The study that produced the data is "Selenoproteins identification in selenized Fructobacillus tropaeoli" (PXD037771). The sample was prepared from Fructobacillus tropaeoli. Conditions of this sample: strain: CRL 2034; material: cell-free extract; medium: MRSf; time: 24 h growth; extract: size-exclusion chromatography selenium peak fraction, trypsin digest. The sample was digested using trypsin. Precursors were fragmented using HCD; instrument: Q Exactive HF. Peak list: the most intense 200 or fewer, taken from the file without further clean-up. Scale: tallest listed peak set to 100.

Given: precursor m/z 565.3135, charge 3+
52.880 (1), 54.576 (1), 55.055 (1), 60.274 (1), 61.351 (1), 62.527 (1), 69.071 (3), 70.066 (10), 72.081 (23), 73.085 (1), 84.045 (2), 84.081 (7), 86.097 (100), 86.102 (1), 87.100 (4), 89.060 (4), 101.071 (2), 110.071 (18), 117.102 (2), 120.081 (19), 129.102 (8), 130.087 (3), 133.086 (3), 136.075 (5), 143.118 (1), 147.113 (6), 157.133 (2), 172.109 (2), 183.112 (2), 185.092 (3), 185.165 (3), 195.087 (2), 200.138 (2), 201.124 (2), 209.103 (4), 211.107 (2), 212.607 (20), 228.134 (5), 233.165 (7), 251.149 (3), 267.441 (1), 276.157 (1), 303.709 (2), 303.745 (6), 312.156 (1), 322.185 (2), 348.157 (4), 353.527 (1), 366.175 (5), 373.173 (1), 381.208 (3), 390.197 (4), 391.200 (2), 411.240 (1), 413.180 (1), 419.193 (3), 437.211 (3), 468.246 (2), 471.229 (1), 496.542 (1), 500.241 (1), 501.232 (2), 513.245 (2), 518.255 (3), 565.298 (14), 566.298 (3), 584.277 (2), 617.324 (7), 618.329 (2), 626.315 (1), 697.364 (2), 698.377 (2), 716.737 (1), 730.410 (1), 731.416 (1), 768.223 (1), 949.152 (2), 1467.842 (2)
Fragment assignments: 147.113 y1 | 276.157 y2 | 390.197 y3 | 518.255 y4 | 617.324 y5 | 730.410 y6 | 697.364 b6 | 129.102 y1-H2O | 130.087 y1-NH3 | 373.173 y3-NH3 | 500.241 y4-H2O | 501.232 y4-NH3 | 233.165 a2 | 200.138 int(VQ-CO) | 209.103 int(HA) | 228.134 int(VQ) | 251.149 int(LH) | 322.185 int(LHA) | 366.175 int(DLH) | 437.211 int(DLHA) | 513.245 int(FDLH) | 70.066 imm. P | 72.081 imm. V | 84.045 imm. E-H2O | 84.081 imm. K-NH3 | 86.097 imm. L/I | 101.071 imm. Q | 110.071 imm. H | 120.081 imm. F | 73.085 imm. V M+1 | 87.100 imm. L/I M+1 | 618.329 y5 M+1 | 731.416 y6 M+1
Leading candidate: LFDLHAPGIIVQNEK (high)
Modified residues: none; Chemical formula: C78H124N20O22; Calculated mass: 1692.9199 Da; Intensity explained: 68%; Cleavages seen: 7 of 14; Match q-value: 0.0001; Source protein: DNA-directed RNA polymerase subunit beta' (rpoC, A0A3F3H2A3); Location: 272-286